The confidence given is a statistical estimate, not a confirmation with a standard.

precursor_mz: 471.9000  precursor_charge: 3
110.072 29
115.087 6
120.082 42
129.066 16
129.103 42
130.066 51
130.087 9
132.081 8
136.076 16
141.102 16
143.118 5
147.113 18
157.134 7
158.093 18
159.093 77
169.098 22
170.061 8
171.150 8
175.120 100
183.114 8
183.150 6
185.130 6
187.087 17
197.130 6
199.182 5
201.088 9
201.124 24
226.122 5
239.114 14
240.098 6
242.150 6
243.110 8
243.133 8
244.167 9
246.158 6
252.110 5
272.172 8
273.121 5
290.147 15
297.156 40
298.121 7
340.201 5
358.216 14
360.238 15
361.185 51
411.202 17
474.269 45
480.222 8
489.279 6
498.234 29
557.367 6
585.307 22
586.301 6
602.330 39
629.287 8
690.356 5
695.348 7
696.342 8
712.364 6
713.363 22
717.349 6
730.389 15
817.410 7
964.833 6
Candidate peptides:
1. PAQNSWQQLADR, probability 90%
Mods: none; Formula: C60H92N20O20; Precursor error: -1.1 ppm; Bonds covered: 10 of 11; Neutral mass: 1412.678 Da
Assigned peaks: 175.120 y1, 159.093 imm(W), 361.185 y3, 474.269 y4, 297.156 b3, 602.330 y5, 498.234 b5, 713.363 y6-NH3, 585.307 y5-NH3, 169.098 b2, 158.093 y1-NH3, 411.202 b4, 141.102 a2, 730.389 y6, 290.147 y2, 243.110 int QN, 480.222 b5-H2O, 157.134 int LA-CO, 242.150 int QL, 185.130 int LA, 273.121 y2-NH3

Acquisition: Sample from Homo sapiens. The digesting enzyme was trypsin. Fragmentation type: HCD.